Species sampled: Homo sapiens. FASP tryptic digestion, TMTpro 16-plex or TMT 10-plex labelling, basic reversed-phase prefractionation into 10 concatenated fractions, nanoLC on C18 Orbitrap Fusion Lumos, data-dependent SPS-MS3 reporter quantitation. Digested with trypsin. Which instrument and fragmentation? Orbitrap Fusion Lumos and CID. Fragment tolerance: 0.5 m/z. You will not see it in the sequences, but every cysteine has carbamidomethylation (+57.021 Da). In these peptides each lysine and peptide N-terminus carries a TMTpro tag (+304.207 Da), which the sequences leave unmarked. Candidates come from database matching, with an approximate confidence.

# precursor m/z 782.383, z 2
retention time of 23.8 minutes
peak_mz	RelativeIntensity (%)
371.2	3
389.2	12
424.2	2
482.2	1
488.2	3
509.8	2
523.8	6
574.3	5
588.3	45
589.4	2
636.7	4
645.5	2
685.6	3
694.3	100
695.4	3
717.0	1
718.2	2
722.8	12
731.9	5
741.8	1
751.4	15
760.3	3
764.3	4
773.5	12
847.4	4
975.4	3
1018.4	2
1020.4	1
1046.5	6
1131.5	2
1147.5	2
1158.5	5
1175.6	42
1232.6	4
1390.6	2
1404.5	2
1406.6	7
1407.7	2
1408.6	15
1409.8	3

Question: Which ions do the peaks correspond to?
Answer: 389.2: y4, 847.4: b4, 488.2: b5^2 +Q, 1046.5: b6 +A, 523.8: b6^2, 1175.6: b7 +E, 588.3: b7^2, 694.3: b9^2 +PD, 722.8: b10^2 +G, 371.2: y4-18, 1158.5: b7-17, 773.5: precursor-18^2

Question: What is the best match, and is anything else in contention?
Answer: QREEQAEPDGT, probability 99%